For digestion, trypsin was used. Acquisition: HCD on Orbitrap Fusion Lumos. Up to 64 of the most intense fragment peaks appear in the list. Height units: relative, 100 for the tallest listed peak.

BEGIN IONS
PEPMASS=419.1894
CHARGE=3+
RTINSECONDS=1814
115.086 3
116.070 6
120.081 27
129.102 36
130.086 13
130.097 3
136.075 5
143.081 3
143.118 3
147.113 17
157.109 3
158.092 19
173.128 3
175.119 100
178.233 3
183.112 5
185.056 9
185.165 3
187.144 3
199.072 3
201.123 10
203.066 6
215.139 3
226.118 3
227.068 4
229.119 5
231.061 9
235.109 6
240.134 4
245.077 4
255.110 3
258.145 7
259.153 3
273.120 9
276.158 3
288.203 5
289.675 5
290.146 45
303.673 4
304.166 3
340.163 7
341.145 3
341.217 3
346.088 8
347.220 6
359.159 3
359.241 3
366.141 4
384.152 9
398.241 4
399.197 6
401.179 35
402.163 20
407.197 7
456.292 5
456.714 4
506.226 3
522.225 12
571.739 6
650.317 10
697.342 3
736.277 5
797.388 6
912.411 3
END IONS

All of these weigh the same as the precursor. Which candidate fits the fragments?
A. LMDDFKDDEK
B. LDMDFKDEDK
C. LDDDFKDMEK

Choose C, LDDDFKDMEK.

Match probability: 99%
Peak identities: {"147.11": "y1", "276.16": "y2", "407.20": "y3", "522.23": "y4", "650.32": "y5", "797.39": "y6", "399.20": "y6++", "912.41": "y7", "456.71": "y7++", "571.74": "y9++", "229.12": "b2", "129.10": "y1-H2O", "130.09": "y1-NH3", "258.15": "y2-H2O", "359.16": "b6-NH3++", "201.12": "a2", "346.09": "internal DDD", "506.23": "internal DDFK", "120.08": "immonium F"}